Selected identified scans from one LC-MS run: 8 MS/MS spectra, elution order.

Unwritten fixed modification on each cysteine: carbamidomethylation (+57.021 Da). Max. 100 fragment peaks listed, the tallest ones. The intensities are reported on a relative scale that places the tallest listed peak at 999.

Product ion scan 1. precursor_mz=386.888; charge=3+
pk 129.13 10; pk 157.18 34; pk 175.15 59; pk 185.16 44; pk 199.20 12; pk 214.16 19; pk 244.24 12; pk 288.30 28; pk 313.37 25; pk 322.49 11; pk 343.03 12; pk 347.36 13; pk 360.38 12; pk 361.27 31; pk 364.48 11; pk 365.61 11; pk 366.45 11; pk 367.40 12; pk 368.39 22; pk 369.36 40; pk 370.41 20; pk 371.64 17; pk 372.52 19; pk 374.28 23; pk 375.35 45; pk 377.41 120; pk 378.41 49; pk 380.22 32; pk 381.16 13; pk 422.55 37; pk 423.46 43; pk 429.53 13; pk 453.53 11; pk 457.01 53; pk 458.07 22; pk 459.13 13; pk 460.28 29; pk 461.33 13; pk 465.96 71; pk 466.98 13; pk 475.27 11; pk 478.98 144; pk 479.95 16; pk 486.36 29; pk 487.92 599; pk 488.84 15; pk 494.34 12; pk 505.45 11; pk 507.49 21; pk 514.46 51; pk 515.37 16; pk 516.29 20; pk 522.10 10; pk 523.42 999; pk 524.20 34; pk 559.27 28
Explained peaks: 175.15 [y_1 +R], 288.30 [y_2 +I], 423.46 [y_7^2], 487.92 [y_8^2 +E], 523.42 [y_9^2 +A], 185.16 [b_2 +IA], 478.98 [y_8-18^2]
Putative peptide: IAENSKEVIR, 0.99
Mods: none | Formula: C49H87N15O17

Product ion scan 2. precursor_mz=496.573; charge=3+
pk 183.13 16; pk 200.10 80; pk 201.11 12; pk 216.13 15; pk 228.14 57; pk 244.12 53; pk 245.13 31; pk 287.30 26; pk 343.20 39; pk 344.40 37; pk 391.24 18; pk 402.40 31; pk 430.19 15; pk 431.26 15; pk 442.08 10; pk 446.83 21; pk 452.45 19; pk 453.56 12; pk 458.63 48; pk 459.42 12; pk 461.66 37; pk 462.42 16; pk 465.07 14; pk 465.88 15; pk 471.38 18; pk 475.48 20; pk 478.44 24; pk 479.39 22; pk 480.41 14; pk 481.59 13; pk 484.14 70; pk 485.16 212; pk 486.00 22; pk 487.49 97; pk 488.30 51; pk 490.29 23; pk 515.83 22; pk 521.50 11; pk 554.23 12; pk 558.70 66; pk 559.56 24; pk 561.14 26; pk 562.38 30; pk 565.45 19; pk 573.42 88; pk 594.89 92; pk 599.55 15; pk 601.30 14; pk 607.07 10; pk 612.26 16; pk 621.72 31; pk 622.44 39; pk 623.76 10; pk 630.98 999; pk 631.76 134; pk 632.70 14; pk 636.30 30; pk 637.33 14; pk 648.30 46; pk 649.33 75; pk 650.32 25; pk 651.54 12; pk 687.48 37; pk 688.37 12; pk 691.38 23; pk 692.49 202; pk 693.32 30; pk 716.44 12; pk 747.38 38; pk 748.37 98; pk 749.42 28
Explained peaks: 573.42 [y_4], 402.40 [y_6^2 +DD], 515.83 [y_8^2 +NI], 630.98 [y_10^2 +DD], 687.48 [y_11^2 +L], 228.14 [b_2 +NL], 200.10 [a_2]
Putative peptide: NLDDNIDDERLR, 0.98
Mods: none | Formula: C59H98N20O25

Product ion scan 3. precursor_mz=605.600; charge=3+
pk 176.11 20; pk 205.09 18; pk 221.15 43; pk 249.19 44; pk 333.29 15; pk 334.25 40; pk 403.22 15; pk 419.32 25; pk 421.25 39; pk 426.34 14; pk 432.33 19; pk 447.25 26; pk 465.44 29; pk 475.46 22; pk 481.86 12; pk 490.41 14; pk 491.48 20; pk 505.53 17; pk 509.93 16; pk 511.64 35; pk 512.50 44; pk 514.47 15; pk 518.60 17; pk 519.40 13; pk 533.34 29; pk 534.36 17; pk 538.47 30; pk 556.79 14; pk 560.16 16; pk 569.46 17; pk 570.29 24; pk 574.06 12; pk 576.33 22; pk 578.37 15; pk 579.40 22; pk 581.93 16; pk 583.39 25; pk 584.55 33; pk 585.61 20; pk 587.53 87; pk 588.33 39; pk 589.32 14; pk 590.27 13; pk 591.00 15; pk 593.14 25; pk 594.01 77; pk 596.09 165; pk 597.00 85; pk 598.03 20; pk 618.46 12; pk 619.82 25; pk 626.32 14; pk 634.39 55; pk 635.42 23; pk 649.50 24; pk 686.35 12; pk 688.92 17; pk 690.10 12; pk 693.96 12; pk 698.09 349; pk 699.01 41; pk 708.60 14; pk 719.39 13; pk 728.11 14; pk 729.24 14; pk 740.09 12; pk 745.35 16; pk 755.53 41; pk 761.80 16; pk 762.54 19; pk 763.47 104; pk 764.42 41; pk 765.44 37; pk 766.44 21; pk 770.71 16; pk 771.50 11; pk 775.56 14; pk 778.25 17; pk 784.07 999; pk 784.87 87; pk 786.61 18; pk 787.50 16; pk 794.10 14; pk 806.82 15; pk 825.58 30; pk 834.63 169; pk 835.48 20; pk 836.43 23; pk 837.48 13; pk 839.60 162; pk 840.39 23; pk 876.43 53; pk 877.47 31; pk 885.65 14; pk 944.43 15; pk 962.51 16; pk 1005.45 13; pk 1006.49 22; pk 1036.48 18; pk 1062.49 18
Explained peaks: 649.50 [y_10^2], 698.09 [y_11^2 +P], 755.53 [y_12^2 +D], 784.07 [y_13^2 +G], 834.63 [y_14^2 +T], 249.19 [b_2 +FT], 421.25 [b_4 +GD], 587.53 [b_10^2], 221.15 [a_2]
Putative peptide: FTGDPSYEFEHTEQK, 0.95
Mods: none | Formula: C81H111N19O29

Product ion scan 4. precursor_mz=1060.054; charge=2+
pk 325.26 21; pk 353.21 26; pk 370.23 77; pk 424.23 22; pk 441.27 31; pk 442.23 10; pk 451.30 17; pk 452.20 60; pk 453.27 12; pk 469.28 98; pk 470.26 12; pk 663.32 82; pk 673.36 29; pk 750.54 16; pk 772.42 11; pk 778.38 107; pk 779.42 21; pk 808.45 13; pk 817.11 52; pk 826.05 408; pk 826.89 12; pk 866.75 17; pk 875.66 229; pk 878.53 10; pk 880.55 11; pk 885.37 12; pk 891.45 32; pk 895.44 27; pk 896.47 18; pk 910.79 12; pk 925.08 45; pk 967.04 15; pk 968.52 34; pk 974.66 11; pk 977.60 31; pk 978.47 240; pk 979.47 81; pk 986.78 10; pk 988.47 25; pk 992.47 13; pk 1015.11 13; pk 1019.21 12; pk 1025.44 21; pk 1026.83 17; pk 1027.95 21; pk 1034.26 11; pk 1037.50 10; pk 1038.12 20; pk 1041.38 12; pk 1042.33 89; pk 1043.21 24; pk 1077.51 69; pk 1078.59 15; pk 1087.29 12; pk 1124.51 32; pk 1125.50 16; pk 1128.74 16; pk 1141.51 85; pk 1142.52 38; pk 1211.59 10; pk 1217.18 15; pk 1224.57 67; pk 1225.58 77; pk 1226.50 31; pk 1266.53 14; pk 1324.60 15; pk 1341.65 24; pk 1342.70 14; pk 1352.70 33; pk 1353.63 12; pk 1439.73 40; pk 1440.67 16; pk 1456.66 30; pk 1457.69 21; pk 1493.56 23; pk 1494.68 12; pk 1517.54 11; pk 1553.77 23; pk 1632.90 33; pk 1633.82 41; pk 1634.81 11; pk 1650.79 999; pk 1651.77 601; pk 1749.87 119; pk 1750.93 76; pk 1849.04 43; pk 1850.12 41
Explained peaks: 778.38 [y_8], 891.45 [y_9 +I], 978.47 [y_10 +S], 1077.51 [y_11 +V], 1224.57 [y_12 +F], 1352.70 [y_13 +Q], 1553.77 [y_15 +NS], 1650.79 [y_16 +P], 826.05 [y_16^2], 1749.87 [y_17 +V], 875.66 [y_17^2], 1849.04 [y_18 +V], 925.08 [y_18^2], 370.23 [b_4], 469.28 [b_5 +V], 895.44 [b_9], 1042.33 [b_10 +F], 1141.51 [b_11 +V], 1341.65 [b_13 +SI], 1456.66 [b_14 +D], 1632.90 [y_16-18], 1633.82 [y_16-17], 353.21 [b_4-17], 452.20 [b_5-17], 1025.44 [b_10-17], 1124.51 [b_11-17], 441.27 [a_5], 663.32 [y_7 or b_7-17], 453.27 [b_5-17 iso1], 470.26 [b_5 iso1], 779.42 [y_8 iso1], 896.47 [b_9 iso1], 979.47 [y_10 iso1], 1043.21 [b_10 iso1], 1078.59 [y_11 iso1], 1125.50 [b_11-17 iso1], 1142.52 [b_11 iso1], 1342.70 [b_13 iso1], 1353.63 [y_13 iso1], 1457.69 [b_14 iso1], 1634.81 [y_16-17 iso1], 1651.77 [y_16 iso1], 1750.93 [y_17 iso1], 1850.12 [y_18 iso1]
Putative peptide: NGVVVPNSQFVSIDGSTGTLK, 0.99
Mods: none | Formula: C92H151N25O32

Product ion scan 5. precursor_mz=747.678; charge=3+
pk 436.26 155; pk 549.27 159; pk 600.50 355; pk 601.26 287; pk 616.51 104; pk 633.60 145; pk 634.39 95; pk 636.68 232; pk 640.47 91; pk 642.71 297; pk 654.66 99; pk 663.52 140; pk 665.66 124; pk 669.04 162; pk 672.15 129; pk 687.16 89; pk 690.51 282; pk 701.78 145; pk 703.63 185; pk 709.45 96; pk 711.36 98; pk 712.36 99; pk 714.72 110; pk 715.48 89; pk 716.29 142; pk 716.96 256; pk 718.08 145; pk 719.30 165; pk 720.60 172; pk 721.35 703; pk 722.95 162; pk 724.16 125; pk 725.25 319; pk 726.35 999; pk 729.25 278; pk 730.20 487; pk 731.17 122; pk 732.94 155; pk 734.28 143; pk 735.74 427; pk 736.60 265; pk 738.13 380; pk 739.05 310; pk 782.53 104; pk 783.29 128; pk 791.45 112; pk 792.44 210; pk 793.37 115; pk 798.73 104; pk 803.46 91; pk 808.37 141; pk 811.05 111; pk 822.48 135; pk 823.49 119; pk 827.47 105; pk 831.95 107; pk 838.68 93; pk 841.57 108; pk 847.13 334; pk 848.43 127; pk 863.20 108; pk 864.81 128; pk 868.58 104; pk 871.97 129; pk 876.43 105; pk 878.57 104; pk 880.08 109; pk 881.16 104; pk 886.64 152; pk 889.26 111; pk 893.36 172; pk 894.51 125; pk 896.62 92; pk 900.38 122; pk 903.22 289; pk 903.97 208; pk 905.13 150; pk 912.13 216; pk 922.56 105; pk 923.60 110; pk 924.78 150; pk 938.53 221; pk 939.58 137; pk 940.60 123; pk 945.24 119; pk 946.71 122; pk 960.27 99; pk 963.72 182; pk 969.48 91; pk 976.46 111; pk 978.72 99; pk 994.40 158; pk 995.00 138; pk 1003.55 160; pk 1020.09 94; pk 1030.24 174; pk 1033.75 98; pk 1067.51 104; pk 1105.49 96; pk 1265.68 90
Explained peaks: 436.26 [y_3 +NFR], 549.27 [y_4 +I], 792.44 [y_6 +NE], 893.36 [y_7 +T], 1265.68 [y_10 +ENE], 669.04 [y_11^2 +A], 912.13 [y_16^2], 976.46 [b_10], 1105.49 [b_11 +E], 725.25 [b_14^2 +NET], 782.53 [b_15^2 +N], 847.13 [b_16^2 +E], 793.37 [y_6 iso1], 894.51 [y_7 iso1]
Putative peptide: AM[Oxidation]LSGPGQFAENETNEINFR, 0.90
Mods: oxidation on M2 | Formula: C95H145N27O34S

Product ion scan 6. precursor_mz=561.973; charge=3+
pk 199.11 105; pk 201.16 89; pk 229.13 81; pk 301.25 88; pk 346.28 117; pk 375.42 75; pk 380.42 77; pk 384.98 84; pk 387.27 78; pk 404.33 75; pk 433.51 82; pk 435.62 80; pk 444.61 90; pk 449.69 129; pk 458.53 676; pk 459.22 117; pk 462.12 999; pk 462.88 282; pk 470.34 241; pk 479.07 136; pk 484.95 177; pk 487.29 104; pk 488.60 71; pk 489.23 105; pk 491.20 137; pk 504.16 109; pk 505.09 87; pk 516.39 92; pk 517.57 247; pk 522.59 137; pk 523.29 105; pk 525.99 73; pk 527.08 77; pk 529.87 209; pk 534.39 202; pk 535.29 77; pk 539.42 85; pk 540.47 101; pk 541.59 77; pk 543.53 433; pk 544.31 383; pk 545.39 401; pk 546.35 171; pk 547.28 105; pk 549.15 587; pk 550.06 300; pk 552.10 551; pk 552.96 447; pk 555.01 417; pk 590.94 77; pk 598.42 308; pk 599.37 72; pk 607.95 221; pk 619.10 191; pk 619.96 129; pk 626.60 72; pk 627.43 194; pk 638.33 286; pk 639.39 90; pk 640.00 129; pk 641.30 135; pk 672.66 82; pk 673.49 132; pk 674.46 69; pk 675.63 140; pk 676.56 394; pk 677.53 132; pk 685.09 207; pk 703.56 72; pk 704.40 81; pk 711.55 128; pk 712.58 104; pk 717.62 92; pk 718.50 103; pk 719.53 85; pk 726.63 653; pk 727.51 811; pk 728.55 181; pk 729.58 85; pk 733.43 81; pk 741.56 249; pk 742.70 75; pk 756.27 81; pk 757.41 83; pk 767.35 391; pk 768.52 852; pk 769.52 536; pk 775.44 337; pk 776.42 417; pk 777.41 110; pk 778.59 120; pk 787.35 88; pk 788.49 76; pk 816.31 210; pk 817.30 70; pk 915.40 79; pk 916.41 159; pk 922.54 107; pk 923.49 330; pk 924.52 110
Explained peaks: 470.34 [y_4], 598.42 [y_5 +Q], 711.55 [y_6 +L], 768.52 [y_7 +G], 384.98 [y_7^2], 685.09 [y_11^2], 741.56 [y_12^2 +I], 301.25 [b_5^2], 787.35 [b_6 +W], 916.41 [b_7 +E], 458.53 [b_7^2], 487.29 [b_8^2 +G], 607.95 [b_10^2 +LQ], 599.37 [y_5 iso1]
Putative peptide: DSIREWEGLQPLIK, 0.99
Mods: none | Formula: C76H122N20O23

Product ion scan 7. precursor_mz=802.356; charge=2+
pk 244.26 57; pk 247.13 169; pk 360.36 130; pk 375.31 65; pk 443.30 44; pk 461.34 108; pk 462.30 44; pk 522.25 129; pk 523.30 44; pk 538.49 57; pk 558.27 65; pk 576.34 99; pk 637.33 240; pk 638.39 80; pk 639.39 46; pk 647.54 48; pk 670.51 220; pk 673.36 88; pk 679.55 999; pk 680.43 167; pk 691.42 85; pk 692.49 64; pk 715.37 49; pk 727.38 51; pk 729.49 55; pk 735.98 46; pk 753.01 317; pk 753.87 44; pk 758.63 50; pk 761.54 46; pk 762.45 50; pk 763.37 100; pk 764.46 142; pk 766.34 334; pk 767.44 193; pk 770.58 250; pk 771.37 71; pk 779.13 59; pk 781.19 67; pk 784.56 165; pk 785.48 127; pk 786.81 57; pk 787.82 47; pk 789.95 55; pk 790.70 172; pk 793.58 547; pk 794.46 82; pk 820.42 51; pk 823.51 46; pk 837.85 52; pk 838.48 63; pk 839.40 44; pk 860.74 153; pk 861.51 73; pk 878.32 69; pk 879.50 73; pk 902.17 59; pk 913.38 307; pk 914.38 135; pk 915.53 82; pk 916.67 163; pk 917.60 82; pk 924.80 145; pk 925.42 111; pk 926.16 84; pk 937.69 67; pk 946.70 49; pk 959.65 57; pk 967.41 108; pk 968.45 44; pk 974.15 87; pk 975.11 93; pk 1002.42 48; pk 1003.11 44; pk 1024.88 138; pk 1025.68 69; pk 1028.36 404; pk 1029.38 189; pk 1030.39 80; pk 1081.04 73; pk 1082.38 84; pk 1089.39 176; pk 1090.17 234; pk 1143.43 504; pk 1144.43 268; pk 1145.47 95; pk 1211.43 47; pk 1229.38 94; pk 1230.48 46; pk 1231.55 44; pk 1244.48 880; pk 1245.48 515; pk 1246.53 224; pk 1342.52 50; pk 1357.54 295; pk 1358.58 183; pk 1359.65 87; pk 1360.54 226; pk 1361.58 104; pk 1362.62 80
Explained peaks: 244.26 [y_2 +PK], 375.31 [y_3 +M], 522.25 [y_4 +M[Oxidation]], 637.33 [y_5 +D], 766.34 [y_6 +E], 913.38 [y_7 +F], 1028.36 [y_8 +D], 1143.43 [y_9 +D], 1244.48 [y_10 +T], 1357.54 [y_11 +I], 679.55 [y_11^2], 753.01 [y_12^2 +F], 247.13 [b_2 +VF], 360.36 [b_3 +I], 461.34 [b_4 +T], 576.34 [b_5 +D], 691.42 [b_6 +D], 838.48 [b_7 +F], 967.41 [b_8 +E], 1082.38 [b_9 +D], 1229.38 [b_10 +M[Oxidation]], 1360.54 [b_11 +M], 443.30 [b_4-18], 558.27 [b_5-18], 673.36 [b_6-18], 820.42 [b_7-18], 1211.43 [b_10-18], 1342.52 [b_11-18], 793.58 [p-18^2], 462.30 [b_4 iso1], 523.30 [y_4 iso1], 638.39 [y_5 iso1], 767.44 [y_6 iso1], 914.38 [y_7 iso1], 968.45 [b_8 iso1], 1029.38 [y_8 iso1], 1144.43 [y_9 iso1], 1230.48 [b_10 iso1], 1245.48 [y_10 iso1], 1358.58 [y_11 iso1], 1361.58 [b_11 iso1]
Putative peptide: VFITDDFEDM[Oxidation]MPK, 0.90 / VFITDDFEDMM[Oxidation]PK, 0.05
The site of the modification is ambiguous.
Mods: oxidation on M10 | Formula: C71H106N14O24S2

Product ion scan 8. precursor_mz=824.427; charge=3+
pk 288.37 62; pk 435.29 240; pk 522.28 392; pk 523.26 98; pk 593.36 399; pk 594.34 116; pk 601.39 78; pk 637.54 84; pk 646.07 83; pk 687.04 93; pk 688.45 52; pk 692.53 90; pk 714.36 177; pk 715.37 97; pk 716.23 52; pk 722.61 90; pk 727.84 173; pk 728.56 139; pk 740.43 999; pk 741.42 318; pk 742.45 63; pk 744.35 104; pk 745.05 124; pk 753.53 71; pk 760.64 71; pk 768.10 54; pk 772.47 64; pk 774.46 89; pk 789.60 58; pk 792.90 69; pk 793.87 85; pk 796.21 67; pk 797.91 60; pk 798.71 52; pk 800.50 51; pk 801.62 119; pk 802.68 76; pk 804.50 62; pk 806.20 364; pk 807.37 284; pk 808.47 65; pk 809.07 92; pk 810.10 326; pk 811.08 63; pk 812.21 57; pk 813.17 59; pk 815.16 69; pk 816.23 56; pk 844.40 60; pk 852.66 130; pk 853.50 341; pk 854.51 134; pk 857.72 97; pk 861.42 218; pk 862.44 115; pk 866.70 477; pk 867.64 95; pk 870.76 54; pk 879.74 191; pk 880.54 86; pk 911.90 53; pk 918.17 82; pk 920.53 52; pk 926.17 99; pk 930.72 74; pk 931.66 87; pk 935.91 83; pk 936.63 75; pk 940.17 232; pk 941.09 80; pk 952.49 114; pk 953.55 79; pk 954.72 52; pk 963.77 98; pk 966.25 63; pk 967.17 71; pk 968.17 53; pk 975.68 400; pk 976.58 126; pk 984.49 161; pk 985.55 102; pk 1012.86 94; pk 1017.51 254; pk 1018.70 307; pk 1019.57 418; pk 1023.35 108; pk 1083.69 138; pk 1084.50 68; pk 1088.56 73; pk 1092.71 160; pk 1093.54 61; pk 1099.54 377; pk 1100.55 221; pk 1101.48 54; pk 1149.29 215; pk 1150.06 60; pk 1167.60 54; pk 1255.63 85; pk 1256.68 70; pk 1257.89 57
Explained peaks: 435.29 [y_3 +FIR], 522.28 [y_4 +S], 593.36 [y_5 +A], 740.43 [y_6 +F], 853.50 [y_7 +I], 984.49 [y_8 +M], 1099.54 [y_9 +D], 1255.63 [y_11 +GV], 692.53 [y_12^2 +Q], 727.84 [y_13^2 +A], 806.20 [y_15^2 +GV], 879.74 [y_16^2 +F], 935.91 [y_17^2 +L], 601.39 [b_5], 714.36 [b_6 +L], 861.42 [b_7 +F], 1017.51 [b_9 +GV], 1088.56 [b_10 +A], 637.54 [b_12^2 +QG], 687.04 [b_13^2 +V], 744.35 [b_14^2 +D], 810.10 [b_15^2 +M], 866.70 [b_16^2 +I], 940.17 [b_17^2 +F], 975.68 [b_18^2 +A], 1018.70 [b_19^2 +S], 1092.71 [b_20^2 +F], 1149.29 [b_21^2 +I], 844.40 [b_7-17], 1083.69 [b_20-18^2], 523.26 [y_4 iso1], 594.34 [y_5 iso1], 715.37 [b_6 iso1], 741.42 [y_6 iso1], 854.51 [y_7 iso1], 862.44 [b_7 iso1], 985.55 [y_8 iso1], 1100.55 [y_9 iso1], 1256.68 [y_11 iso1]
Putative peptide: DKEDLLFGVAQGVDMIFASFIR, 0.99
Mods: none | Formula: C113H175N27O33S

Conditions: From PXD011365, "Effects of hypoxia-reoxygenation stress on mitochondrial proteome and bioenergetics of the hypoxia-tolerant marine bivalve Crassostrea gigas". Species sampled: Magallana gigas. Recorded for this sample: material: gill mitochondria; extract: phosphoprotein-enriched mitochondrial proteins. Proteolysis was carried out with trypsin. Fragment ions were generated by CID. Expect fragment mass errors of up to 0.5 m/z.